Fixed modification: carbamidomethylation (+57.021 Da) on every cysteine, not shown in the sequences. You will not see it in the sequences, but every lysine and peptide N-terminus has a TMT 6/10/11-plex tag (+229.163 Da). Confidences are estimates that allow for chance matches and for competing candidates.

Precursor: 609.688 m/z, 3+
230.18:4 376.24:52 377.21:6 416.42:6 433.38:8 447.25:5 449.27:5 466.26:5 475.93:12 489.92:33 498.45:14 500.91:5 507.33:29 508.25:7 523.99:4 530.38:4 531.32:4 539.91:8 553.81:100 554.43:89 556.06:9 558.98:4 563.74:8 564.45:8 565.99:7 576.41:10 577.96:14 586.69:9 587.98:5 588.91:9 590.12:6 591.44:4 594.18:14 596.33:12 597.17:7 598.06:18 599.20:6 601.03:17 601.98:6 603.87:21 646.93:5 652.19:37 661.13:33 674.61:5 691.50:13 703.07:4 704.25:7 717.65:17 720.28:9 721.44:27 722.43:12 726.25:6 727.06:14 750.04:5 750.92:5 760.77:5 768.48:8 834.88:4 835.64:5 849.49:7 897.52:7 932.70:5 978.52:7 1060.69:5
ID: IHSSGGPLQITMK [99%]
Mods: only the fixed ones
Formula: C75[13C]8H141N19[15N]2O22S
Calculated monoisotopic mass: 1826.0490 Da
Intensity explained: 50%
Taxon: Rattus norvegicus
Neutral mass: 1826.042 Da
Stretches of unproven order: I1-H2, S3-G5, I10-T11
Fragment ions:
m/z 376.24: y1
m/z 377.21: y1 13C
m/z 433.38: b7(2+)
m/z 489.92: b8(2+)
m/z 507.33: y2
m/z 508.25: y2 13C
m/z 530.38: y7(2+)
m/z 553.81: b9(2+)
m/z 558.98: y8(2+)
m/z 603.87: prec-H2O(3+)
m/z 652.19: b11-H2O(2+)
m/z 661.13: b11(2+)
m/z 674.61: y11(2+)
m/z 717.65: b12-H2O(2+)
m/z 721.44: y4
m/z 722.43: y4 13C
m/z 768.48: b6
m/z 849.49: y5
m/z 978.52: b8

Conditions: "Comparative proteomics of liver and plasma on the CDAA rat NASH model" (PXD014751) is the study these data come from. The sample derives from Rattus norvegicus. Rats were fed a choline-deficient L-amino acid-defined (CDAA) diet with cholesterol to induce NASH or a choline-supplemented (CSAA) control diet, and liver and plasma were profiled by TMT proteomics at 12 weeks to find fibrosis-predictive plasma biomarkers. Healthy and diseased animals were distributed equally across TMT plexes, and the results were integrated with liver RNA-Seq and histology. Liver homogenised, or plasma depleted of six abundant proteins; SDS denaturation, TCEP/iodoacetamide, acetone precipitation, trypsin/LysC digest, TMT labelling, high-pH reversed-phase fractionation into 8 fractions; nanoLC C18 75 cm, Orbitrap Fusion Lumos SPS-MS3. Conditions of this sample: strain: Han Wistar (RjHan:WI); time: 12 weeks on diet; diet: CDAA and CSAA animals mixed in one TMT plex. The protein sample was treated with trypsin for digestion. Instrument: Orbitrap Fusion Lumos, CID. Low-resolution MS/MS; allow 0.5 m/z on fragment masses.